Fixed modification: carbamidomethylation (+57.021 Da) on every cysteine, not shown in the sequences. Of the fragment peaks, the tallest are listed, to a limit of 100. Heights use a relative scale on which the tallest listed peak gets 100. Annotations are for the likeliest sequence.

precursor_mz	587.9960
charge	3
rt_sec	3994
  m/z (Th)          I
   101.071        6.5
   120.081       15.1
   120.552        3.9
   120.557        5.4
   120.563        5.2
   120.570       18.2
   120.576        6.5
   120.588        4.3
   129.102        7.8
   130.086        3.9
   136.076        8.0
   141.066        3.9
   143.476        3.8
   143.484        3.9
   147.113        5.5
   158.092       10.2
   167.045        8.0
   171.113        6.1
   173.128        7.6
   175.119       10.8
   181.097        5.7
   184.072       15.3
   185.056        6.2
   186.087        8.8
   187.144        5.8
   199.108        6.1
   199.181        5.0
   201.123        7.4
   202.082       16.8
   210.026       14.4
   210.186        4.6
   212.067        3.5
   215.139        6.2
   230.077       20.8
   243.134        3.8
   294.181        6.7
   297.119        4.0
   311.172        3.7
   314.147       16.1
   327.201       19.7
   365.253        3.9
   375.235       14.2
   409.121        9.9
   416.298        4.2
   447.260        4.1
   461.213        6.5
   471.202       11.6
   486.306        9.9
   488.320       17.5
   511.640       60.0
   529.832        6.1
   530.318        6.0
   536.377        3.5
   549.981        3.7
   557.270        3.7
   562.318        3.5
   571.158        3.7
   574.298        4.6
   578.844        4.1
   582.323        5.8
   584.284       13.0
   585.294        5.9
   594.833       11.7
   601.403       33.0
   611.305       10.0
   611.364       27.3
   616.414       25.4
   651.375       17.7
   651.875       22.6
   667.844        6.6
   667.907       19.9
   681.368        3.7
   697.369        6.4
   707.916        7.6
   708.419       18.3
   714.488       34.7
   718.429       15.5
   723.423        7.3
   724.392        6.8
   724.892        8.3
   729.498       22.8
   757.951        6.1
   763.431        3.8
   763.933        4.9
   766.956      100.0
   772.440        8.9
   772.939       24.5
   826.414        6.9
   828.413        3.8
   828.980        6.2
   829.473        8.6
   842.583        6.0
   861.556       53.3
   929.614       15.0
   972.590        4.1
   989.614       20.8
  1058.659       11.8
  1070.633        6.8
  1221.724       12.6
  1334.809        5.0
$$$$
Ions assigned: imm. Y (136.076) | y1-NH3 (158.092) | y1 (175.119) | a2 (202.082) | b2-H2O (212.067) | b2 (230.077) | y6^2+ (365.253) | y3 (416.298) | y13^3+ (511.640) | y9^2+ (529.832) | y14^3+ (549.981) | p-NH3^3+ (582.323) | y10^2+ (611.364) | y5 (616.414) | y11^2+ (667.907) | y12^2+ (718.429) | y6 (729.498) | y13-H2O^2+ (757.951) | y13^2+ (766.956) | y7 (842.583) | y8 (929.614) | y9 (1058.659) | y10 (1221.724) | y11 (1334.809)
ID: NDPTLYESIISLLKR
Match confidence: 0.99
Elemental formula: C79H132N20O25 | Monoisotopic mass: 1760.9672 Da | Precursor mass error: -0.6 ppm | Intensity explained: 37% | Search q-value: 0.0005 | Precursor neutral mass: 1760.966 Da | Residues the ladder does not order: S11-L12, L13-K14

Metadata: Proteins were subjected to digestion with trypsin. The instrument was Orbitrap Ascend.